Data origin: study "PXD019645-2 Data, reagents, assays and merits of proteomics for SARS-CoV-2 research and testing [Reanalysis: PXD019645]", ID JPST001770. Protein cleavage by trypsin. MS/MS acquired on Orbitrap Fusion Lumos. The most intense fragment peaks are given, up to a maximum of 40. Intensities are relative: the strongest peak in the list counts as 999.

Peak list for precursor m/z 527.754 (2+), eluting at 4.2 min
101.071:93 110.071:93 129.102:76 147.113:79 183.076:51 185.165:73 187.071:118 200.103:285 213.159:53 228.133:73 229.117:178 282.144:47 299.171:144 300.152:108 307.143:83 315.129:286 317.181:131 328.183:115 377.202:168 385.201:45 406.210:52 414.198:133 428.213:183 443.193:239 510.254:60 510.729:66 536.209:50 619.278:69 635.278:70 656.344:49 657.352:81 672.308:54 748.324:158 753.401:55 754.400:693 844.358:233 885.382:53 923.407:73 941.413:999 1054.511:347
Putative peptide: LPGDHEVC[Carbamidomethyl]K (prob. 0.99)
Modifications: carbamidomethylation on C8
Cleavages seen: 6 of 8
Order not fixed by the main ion series: G3-D4, H5-E6
Explained peaks:
147.113  y1+ +K
307.143  y2+ +C[Carbamidomethyl]
406.210  y3+ +V
672.308  y5+ +HE
844.358  y7+ +GD
941.413  y8+ +P
129.102  y1-H2O+
923.407  y8-H2O+
536.209  int(PGDHE)
635.278  int(PGDHEV)
110.071  imm. H